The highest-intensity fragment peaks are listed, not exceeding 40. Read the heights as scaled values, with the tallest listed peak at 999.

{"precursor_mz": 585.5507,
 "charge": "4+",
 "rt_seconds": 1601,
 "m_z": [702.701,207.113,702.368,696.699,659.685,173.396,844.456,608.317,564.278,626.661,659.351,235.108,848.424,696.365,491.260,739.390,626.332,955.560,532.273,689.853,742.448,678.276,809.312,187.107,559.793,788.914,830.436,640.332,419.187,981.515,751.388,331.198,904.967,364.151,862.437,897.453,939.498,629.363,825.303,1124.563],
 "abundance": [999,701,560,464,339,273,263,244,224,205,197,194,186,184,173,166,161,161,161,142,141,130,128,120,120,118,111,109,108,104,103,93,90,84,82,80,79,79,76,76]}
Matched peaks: 419.187 y3 +EDR | 532.273 y4 +I | 844.456 y8 | 981.515 y9 +H | 491.260 y9++ | 559.793 y10++ +H | 608.317 y11++ +P | 689.853 y12++ +Y | 739.390 y13++ +V | 788.914 y14++ +V | 626.332 y17+++ +GDK | 659.351 y18+++ +V | 702.368 y19+++ +E | 751.388 y20+++ +F | 235.108 b2 +SF | 364.151 b3 +E | 862.437 b8 | 1124.563 b10 +VY | 207.113 a2 | 626.661 y17+++ isotope | 659.685 y18+++ isotope | 702.701 y19+++ isotope
Best match: SFEVGDKVVYPHHGAAIIEDR
Certainty: very strong
Alternatives: n/a
Chemical formula: C105H159N29O32 | Theoretical neutral mass: 2338.1706 Da | Matched intensity: 66% | Cleavages seen: 13 of 20 | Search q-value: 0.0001 | Taxon: Ferrimicrobium acidiphilum | Observed mass: 2338.174 Da | Order not shown by the fragments: G5-K7, G14-I17, E19-R21
Probable second peptide in the scan: DVGGVIQVAPSK/2 at m/z 585.33, with 331.198 y3 | 629.363 y6 | 742.448 y7 | 955.560 y10

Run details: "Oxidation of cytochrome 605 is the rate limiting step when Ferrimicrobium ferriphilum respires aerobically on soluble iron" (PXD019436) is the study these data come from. The sample analysed here came from Ferrimicrobium acidiphilum DSM 19497. Sample conditions: run type: fraction series; strain: DSM 19497; material: cells; fraction: basic reverse phase fraction 09. The proteins had been digested by trypsin. Fragmentation was carried out by HCD, with Orbitrap Fusion as the instrument.